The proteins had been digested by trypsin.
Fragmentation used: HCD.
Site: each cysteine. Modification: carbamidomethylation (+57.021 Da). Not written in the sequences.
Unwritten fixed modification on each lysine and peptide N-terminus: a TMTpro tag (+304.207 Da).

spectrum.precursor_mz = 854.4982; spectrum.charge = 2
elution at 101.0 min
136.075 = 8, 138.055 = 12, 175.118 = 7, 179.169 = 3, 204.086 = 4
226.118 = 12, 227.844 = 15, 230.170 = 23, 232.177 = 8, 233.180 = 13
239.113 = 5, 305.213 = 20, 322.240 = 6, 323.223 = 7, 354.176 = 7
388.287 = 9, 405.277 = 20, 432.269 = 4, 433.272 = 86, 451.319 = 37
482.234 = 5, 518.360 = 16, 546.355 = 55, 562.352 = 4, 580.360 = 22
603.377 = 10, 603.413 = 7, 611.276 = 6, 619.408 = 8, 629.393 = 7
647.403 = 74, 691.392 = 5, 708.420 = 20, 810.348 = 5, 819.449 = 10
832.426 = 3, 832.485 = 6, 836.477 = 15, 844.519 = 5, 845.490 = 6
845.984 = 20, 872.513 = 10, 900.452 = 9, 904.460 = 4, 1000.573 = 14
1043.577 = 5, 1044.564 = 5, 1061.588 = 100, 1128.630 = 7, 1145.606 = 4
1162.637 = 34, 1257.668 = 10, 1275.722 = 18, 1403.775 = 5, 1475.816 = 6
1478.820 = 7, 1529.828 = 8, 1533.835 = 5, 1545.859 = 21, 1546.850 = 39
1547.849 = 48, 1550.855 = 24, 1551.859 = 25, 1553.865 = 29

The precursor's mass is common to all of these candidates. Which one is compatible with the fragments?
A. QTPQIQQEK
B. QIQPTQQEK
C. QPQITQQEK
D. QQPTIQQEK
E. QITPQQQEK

QITPQQQEK, option E. Matched b and y ions stand at 10 for A, 12 for B, 10 for C, 10 for D and 14 for E.

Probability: 0.99
Explained peaks: 226.118 -> internal-PQ | 305.213 -> whole tag | 354.176 -> internal-PQQ | 405.277 -> a1 | 433.272 -> b1 | 451.319 -> y1 | 482.234 -> internal-PQQQ | 518.360 -> a2 | 546.355 -> b2 | 562.352 -> y2-18 | 580.360 -> y2 | 611.276 -> internal-PQQQE | 619.408 -> a3 | 629.393 -> b3-18 | 647.403 -> b3 | 691.392 -> y3-17 | 708.420 -> y3 | 819.449 -> y4-17 | 836.477 -> y4 | 844.519 -> a5 | 845.490 -> parent-18(2+) | 845.984 -> parent-17(2+) | 872.513 -> b5 | 1000.573 -> b6 | 1043.577 -> y6-18 | 1044.564 -> y6-17 | 1061.588 -> y6 | 1128.630 -> b7 | 1145.606 -> y7-17 | 1162.637 -> y7 | 1257.668 -> b8 | 1275.722 -> y8